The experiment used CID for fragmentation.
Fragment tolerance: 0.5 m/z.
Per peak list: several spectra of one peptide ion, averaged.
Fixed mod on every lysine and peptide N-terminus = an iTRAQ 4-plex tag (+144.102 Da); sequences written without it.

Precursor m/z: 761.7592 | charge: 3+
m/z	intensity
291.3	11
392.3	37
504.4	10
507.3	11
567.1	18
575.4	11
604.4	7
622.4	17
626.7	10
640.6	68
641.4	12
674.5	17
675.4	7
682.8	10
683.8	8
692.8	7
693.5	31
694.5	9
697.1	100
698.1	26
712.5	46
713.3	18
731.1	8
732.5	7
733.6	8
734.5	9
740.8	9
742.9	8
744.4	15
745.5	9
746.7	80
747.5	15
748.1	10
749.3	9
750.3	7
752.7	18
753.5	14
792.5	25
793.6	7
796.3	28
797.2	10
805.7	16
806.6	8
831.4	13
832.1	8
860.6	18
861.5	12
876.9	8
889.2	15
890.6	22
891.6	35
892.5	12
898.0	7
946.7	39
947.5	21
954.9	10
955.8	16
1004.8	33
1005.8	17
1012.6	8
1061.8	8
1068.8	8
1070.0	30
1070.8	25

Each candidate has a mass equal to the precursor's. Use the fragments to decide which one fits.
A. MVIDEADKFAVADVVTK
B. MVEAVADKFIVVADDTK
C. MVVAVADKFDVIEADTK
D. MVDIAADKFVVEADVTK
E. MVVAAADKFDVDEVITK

Choice B, MVEAVADKFIVVADDTK. Counting the matched b and y ions gives 9 for A, 25 for B, 9 for C, 13 for D and 8 for E.

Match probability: 99%
Peak annotations: y1 at 291.3; y2 at 392.3; b3 at 504.4; y3 at 507.3; b8^2 at 567.1; b4 at 575.4; y4-H2O at 604.4; y4 at 622.4; b9^2 at 640.6; b5 at 674.5; y5 at 693.5; y5 M+1 at 694.5; b10^2 at 697.1; y10^2 at 712.5; b11^2 at 746.7; y6 at 792.5; y6 M+1 at 793.6; b12^2 at 796.3; y12^2 at 805.7; b7 at 860.6; b7 M+1 at 861.5; b14^2 at 889.2; y14^2 at 890.6; y7 at 891.6; y7 M+1 at 892.5; b15^2 at 946.7; y16^2 at 1004.8